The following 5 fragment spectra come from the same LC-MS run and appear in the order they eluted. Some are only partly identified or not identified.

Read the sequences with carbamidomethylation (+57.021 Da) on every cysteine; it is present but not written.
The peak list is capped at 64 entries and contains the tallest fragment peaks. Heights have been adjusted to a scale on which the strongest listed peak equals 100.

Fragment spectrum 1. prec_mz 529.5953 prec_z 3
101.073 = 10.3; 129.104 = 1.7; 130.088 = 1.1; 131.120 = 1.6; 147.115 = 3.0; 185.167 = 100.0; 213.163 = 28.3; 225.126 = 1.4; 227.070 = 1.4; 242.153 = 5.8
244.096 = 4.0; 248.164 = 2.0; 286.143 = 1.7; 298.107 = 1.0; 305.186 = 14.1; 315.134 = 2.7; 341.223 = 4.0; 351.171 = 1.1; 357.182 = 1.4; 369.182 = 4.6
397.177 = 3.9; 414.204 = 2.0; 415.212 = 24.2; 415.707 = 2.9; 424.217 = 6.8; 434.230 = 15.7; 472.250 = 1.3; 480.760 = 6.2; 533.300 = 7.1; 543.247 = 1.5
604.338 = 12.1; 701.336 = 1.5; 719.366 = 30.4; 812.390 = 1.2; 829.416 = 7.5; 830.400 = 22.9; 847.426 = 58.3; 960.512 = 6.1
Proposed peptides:
1. QSSTLDSHNELAER [0.60]
2. EANVESFVM(+15.99)ISTDK as its M+1 isotope [0.10]
3. none of these [0.30]
Different peptides fit this precursor.
Ions assigned under the best match:
101.073 = 10.3 a(1); 129.104 = 1.7 unknown; 130.088 = 1.1 unknown; 131.120 = 1.6 unknown; 147.115 = 3.0 unknown; 185.167 = 100.0 unknown; 213.163 = 28.3 unknown; 225.126 = 1.4 unknown; 227.070 = 1.4 unknown; 242.153 = 5.8 unknown
244.096 = 4.0 unknown; 248.164 = 2.0 unknown; 286.143 = 1.7 unknown; 298.107 = 1.0 unknown; 305.186 = 14.1 unknown; 315.134 = 2.7 unknown; 341.223 = 4.0 unknown; 351.171 = 1.1 unknown; 357.182 = 1.4 y(3)-H2O; 369.182 = 4.6 unknown
397.177 = 3.9 unknown; 414.204 = 2.0 unknown; 415.212 = 24.2 unknown; 415.707 = 2.9 unknown; 424.217 = 6.8 unknown; 434.230 = 15.7 unknown; 472.250 = 1.3 unknown; 480.760 = 6.2 unknown; 533.300 = 7.1 unknown; 543.247 = 1.5 unknown
604.338 = 12.1 unknown; 701.336 = 1.5 unknown; 719.366 = 30.4 unknown; 812.390 = 1.2 unknown; 829.416 = 7.5 unknown; 830.400 = 22.9 unknown; 847.426 = 58.3 unknown; 960.512 = 6.1 unknown

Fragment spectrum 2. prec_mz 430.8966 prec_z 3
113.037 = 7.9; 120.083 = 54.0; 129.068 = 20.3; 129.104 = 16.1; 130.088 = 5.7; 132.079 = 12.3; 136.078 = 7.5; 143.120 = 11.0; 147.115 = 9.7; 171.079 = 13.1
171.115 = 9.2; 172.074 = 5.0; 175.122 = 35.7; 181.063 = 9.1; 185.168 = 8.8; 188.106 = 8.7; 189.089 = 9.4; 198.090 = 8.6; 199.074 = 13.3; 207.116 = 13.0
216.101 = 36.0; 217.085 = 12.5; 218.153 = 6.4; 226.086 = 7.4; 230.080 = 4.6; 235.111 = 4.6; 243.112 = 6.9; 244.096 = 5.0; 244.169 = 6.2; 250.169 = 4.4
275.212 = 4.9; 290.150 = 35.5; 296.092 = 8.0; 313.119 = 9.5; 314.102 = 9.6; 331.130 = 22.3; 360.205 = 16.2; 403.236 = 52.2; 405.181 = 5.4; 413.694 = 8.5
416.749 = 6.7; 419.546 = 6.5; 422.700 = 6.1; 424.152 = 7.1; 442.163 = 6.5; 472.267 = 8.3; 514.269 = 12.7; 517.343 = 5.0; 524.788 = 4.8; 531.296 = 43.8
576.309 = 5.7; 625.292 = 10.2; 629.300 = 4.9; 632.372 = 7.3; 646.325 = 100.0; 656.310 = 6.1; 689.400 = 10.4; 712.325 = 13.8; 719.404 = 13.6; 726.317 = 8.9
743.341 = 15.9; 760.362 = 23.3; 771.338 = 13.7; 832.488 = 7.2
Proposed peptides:
1. NQSELSDELKK [0.90]
Ions assigned:
113.037 = 7.9 unknown; 120.083 = 54.0 unknown; 129.068 = 20.3 unknown; 129.104 = 16.1 y(1)-H2O; 130.088 = 5.7 y(1)-NH3; 132.079 = 12.3 unknown; 136.078 = 7.5 unknown; 143.120 = 11.0 unknown; 147.115 = 9.7 y(1); 171.079 = 13.1 unknown
171.115 = 9.2 unknown; 172.074 = 5.0 unknown; 175.122 = 35.7 unknown; 181.063 = 9.1 unknown; 185.168 = 8.8 unknown; 188.106 = 8.7 unknown; 189.089 = 9.4 unknown; 198.090 = 8.6 unknown; 199.074 = 13.3 unknown; 207.116 = 13.0 unknown
216.101 = 36.0 unknown; 217.085 = 12.5 unknown; 218.153 = 6.4 unknown; 226.086 = 7.4 b(2)-NH3; 230.080 = 4.6 unknown; 235.111 = 4.6 unknown; 243.112 = 6.9 b(2); 244.096 = 5.0 unknown; 244.169 = 6.2 unknown; 250.169 = 4.4 y(4)-H2O²⁺
275.212 = 4.9 y(2); 290.150 = 35.5 unknown; 296.092 = 8.0 unknown; 313.119 = 9.5 b(3)-NH3; 314.102 = 9.6 unknown; 331.130 = 22.3 unknown; 360.205 = 16.2 y(6)²⁺; 403.236 = 52.2 unknown; 405.181 = 5.4 unknown; 413.694 = 8.5 unknown
416.749 = 6.7 y(7)²⁺; 419.546 = 6.5 unknown; 422.700 = 6.1 unknown; 424.152 = 7.1 unknown; 442.163 = 6.5 b(4)-NH3; 472.267 = 8.3 y(8)-H2O²⁺; 514.269 = 12.7 unknown; 517.343 = 5.0 y(4); 524.788 = 4.8 y(9)²⁺; 531.296 = 43.8 unknown
576.309 = 5.7 unknown; 625.292 = 10.2 unknown; 629.300 = 4.9 unknown; 632.372 = 7.3 y(5); 646.325 = 100.0 unknown; 656.310 = 6.1 unknown; 689.400 = 10.4 unknown; 712.325 = 13.8 unknown; 719.404 = 13.6 y(6); 726.317 = 8.9 unknown
743.341 = 15.9 unknown; 760.362 = 23.3 unknown; 771.338 = 13.7 unknown; 832.488 = 7.2 y(7)

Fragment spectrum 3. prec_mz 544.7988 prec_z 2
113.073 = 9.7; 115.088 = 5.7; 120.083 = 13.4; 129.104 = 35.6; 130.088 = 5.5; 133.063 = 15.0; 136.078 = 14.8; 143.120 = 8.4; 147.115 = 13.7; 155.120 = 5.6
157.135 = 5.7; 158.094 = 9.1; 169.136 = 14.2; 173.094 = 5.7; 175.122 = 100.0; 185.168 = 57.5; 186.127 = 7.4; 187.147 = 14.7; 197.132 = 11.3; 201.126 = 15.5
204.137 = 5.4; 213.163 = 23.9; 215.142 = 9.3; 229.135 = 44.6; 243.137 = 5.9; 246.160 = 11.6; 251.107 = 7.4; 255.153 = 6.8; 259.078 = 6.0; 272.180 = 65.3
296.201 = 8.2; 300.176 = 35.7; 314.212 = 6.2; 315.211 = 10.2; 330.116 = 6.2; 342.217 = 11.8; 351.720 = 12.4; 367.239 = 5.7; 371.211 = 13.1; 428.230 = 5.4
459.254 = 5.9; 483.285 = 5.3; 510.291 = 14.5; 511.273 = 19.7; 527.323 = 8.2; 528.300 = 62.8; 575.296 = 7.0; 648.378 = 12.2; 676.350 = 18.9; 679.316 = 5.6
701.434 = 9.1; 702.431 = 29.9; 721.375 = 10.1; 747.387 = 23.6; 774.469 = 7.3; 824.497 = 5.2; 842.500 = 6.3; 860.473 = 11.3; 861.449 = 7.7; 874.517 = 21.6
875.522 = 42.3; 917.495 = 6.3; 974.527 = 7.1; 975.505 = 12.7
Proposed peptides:
1. IDIATFSGHK [0.90]
Ions assigned:
113.073 = 9.7 unknown; 115.088 = 5.7 unknown; 120.083 = 13.4 immonium F; 129.104 = 35.6 y(1)-H2O; 130.088 = 5.5 y(1)-NH3; 133.063 = 15.0 unknown; 136.078 = 14.8 unknown; 143.120 = 8.4 unknown; 147.115 = 13.7 y(1); 155.120 = 5.6 unknown
157.135 = 5.7 unknown; 158.094 = 9.1 unknown; 169.136 = 14.2 unknown; 173.094 = 5.7 unknown; 175.122 = 100.0 unknown; 185.168 = 57.5 unknown; 186.127 = 7.4 unknown; 187.147 = 14.7 unknown; 197.132 = 11.3 unknown; 201.126 = 15.5 a(2)
204.137 = 5.4 unknown; 213.163 = 23.9 unknown; 215.142 = 9.3 unknown; 229.135 = 44.6 unknown; 243.137 = 5.9 unknown; 246.160 = 11.6 unknown; 251.107 = 7.4 unknown; 255.153 = 6.8 unknown; 259.078 = 6.0 unknown; 272.180 = 65.3 unknown
296.201 = 8.2 unknown; 300.176 = 35.7 unknown; 314.212 = 6.2 a(3); 315.211 = 10.2 unknown; 330.116 = 6.2 unknown; 342.217 = 11.8 unknown; 351.720 = 12.4 unknown; 367.239 = 5.7 unknown; 371.211 = 13.1 unknown; 428.230 = 5.4 y(4)
459.254 = 5.9 unknown; 483.285 = 5.3 unknown; 510.291 = 14.5 unknown; 511.273 = 19.7 unknown; 527.323 = 8.2 unknown; 528.300 = 62.8 unknown; 575.296 = 7.0 y(5); 648.378 = 12.2 unknown; 676.350 = 18.9 y(6); 679.316 = 5.6 unknown
701.434 = 9.1 unknown; 702.431 = 29.9 unknown; 721.375 = 10.1 unknown; 747.387 = 23.6 y(7); 774.469 = 7.3 unknown; 824.497 = 5.2 unknown; 842.500 = 6.3 unknown; 860.473 = 11.3 y(8); 861.449 = 7.7 unknown; 874.517 = 21.6 unknown
875.522 = 42.3 unknown; 917.495 = 6.3 unknown; 974.527 = 7.1 unknown; 975.505 = 12.7 y(9)

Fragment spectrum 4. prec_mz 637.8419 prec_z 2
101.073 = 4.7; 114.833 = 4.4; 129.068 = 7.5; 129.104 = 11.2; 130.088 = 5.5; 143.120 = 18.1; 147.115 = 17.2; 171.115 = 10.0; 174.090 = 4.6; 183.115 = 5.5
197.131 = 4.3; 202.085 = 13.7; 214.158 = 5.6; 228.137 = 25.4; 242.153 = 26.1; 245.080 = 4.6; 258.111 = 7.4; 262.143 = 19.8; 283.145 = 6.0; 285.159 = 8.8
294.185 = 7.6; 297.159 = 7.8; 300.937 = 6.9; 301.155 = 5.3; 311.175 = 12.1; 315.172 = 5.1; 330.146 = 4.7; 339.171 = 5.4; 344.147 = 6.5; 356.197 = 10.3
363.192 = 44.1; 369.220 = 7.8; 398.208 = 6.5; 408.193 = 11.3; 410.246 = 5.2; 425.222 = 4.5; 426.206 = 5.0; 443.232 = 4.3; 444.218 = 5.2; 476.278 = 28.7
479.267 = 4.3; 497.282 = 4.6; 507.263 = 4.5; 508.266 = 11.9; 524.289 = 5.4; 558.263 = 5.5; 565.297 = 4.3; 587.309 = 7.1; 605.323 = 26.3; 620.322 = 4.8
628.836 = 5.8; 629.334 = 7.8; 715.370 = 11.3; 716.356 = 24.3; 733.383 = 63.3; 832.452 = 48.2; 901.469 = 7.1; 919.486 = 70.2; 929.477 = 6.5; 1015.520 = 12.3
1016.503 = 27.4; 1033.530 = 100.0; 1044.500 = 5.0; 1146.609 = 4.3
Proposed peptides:
1. AGINSVQELTDK [0.99]
Ions assigned:
101.073 = 4.7 a(2); 114.833 = 4.4 unknown; 129.068 = 7.5 b(2); 129.104 = 11.2 y(1)-H2O; 130.088 = 5.5 y(1)-NH3; 143.120 = 18.1 internal GI-CO; 147.115 = 17.2 y(1); 171.115 = 10.0 internal GI; 174.090 = 4.6 internal NS-CO; 183.115 = 5.5 unknown
197.131 = 4.3 unknown; 202.085 = 13.7 internal NS; 214.158 = 5.6 a(3); 228.137 = 25.4 internal IN; 242.153 = 26.1 b(3); 245.080 = 4.6 unknown; 258.111 = 7.4 internal QE; 262.143 = 19.8 y(2); 283.145 = 6.0 internal NSV-H2O; 285.159 = 8.8 internal GIN
294.185 = 7.6 unknown; 297.159 = 7.8 internal INS-H2O; 300.937 = 6.9 unknown; 301.155 = 5.3 internal NSV; 311.175 = 12.1 unknown; 315.172 = 5.1 internal INS; 330.146 = 4.7 unknown; 339.171 = 5.4 b(4)-NH3; 344.147 = 6.5 unknown; 356.197 = 10.3 b(4)
363.192 = 44.1 y(3); 369.220 = 7.8 unknown; 398.208 = 6.5 unknown; 408.193 = 11.3 unknown; 410.246 = 5.2 unknown; 425.222 = 4.5 b(5)-H2O; 426.206 = 5.0 b(5)-NH3; 443.232 = 4.3 b(5); 444.218 = 5.2 internal SVQE; 476.278 = 28.7 y(4)
479.267 = 4.3 unknown; 497.282 = 4.6 unknown; 507.263 = 4.5 unknown; 508.266 = 11.9 y(9)-H2O²⁺; 524.289 = 5.4 b(6)-H2O; 558.263 = 5.5 unknown; 565.297 = 4.3 y(10)-NH3²⁺; 587.309 = 7.1 y(5)-H2O; 605.323 = 26.3 y(5); 620.322 = 4.8 unknown
628.836 = 5.8 prec-H2O²⁺; 629.334 = 7.8 prec-NH3²⁺; 715.370 = 11.3 y(6)-H2O; 716.356 = 24.3 y(6)-NH3; 733.383 = 63.3 y(6); 832.452 = 48.2 y(7); 901.469 = 7.1 y(8)-H2O; 919.486 = 70.2 y(8); 929.477 = 6.5 unknown; 1015.520 = 12.3 y(9)-H2O
1016.503 = 27.4 y(9)-NH3; 1033.530 = 100.0 y(9); 1044.500 = 5.0 unknown; 1146.609 = 4.3 y(10)

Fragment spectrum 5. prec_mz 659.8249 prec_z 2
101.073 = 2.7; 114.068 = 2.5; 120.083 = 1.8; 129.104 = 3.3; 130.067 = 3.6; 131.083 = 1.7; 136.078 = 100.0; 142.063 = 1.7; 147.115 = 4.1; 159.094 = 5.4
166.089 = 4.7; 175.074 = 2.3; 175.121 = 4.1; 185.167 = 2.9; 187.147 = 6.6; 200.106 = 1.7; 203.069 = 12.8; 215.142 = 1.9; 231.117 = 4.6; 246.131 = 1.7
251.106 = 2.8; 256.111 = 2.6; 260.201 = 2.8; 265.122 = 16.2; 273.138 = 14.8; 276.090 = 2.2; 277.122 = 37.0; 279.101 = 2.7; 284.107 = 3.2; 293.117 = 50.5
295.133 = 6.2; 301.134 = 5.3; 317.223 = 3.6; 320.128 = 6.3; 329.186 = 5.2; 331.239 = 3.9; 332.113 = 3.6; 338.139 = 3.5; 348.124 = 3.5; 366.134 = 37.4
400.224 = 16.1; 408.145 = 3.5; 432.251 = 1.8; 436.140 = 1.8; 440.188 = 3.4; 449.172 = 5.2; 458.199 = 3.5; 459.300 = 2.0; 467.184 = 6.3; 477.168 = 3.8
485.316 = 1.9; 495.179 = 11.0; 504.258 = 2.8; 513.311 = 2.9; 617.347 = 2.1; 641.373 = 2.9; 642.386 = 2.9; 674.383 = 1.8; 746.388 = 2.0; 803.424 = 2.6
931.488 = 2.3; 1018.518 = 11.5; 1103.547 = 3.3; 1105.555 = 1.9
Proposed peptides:
1. NWSQEEIDGIK [0.90]
Ions assigned:
101.073 = 2.7 immonium Q; 114.068 = 2.5 unknown; 120.083 = 1.8 unknown; 129.104 = 3.3 y(1)-H2O; 130.067 = 3.6 unknown; 131.083 = 1.7 unknown; 136.078 = 100.0 unknown; 142.063 = 1.7 unknown; 147.115 = 4.1 y(1); 159.094 = 5.4 immonium W
166.089 = 4.7 unknown; 175.074 = 2.3 unknown; 175.121 = 4.1 unknown; 185.167 = 2.9 unknown; 187.147 = 6.6 unknown; 200.106 = 1.7 unknown; 203.069 = 12.8 unknown; 215.142 = 1.9 unknown; 231.117 = 4.6 unknown; 246.131 = 1.7 unknown
251.106 = 2.8 unknown; 256.111 = 2.6 unknown; 260.201 = 2.8 y(2); 265.122 = 16.2 unknown; 273.138 = 14.8 a(2); 276.090 = 2.2 unknown; 277.122 = 37.0 unknown; 279.101 = 2.7 unknown; 284.107 = 3.2 b(2)-NH3; 293.117 = 50.5 unknown
295.133 = 6.2 unknown; 301.134 = 5.3 b(2); 317.223 = 3.6 y(3); 320.128 = 6.3 unknown; 329.186 = 5.2 unknown; 331.239 = 3.9 unknown; 332.113 = 3.6 unknown; 338.139 = 3.5 unknown; 348.124 = 3.5 unknown; 366.134 = 37.4 unknown
400.224 = 16.1 unknown; 408.145 = 3.5 unknown; 432.251 = 1.8 y(4); 436.140 = 1.8 unknown; 440.188 = 3.4 unknown; 449.172 = 5.2 unknown; 458.199 = 3.5 unknown; 459.300 = 2.0 unknown; 467.184 = 6.3 unknown; 477.168 = 3.8 unknown
485.316 = 1.9 unknown; 495.179 = 11.0 unknown; 504.258 = 2.8 unknown; 513.311 = 2.9 unknown; 617.347 = 2.1 unknown; 641.373 = 2.9 unknown; 642.386 = 2.9 unknown; 674.383 = 1.8 y(6); 746.388 = 2.0 unknown; 803.424 = 2.6 y(7)
931.488 = 2.3 y(8); 1018.518 = 11.5 y(9); 1103.547 = 3.3 unknown; 1105.555 = 1.9 unknown
Apparently also in the isolation window: TIDELEIGASNR, charge 2, m/z 659.35; its peaks: y(1) 175.121, b(2) 215.142, y(5) 504.258, y(6) 617.347, y(7) 746.388, y(10) 1103.547

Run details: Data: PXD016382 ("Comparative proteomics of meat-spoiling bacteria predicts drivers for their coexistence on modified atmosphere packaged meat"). Conditions of this sample: material: bacterial cells; medium: meat simulation medium; time: exponential growth phase. Digestion protease: trypsin. Instrument and fragmentation method: Q Exactive HF-X, HCD.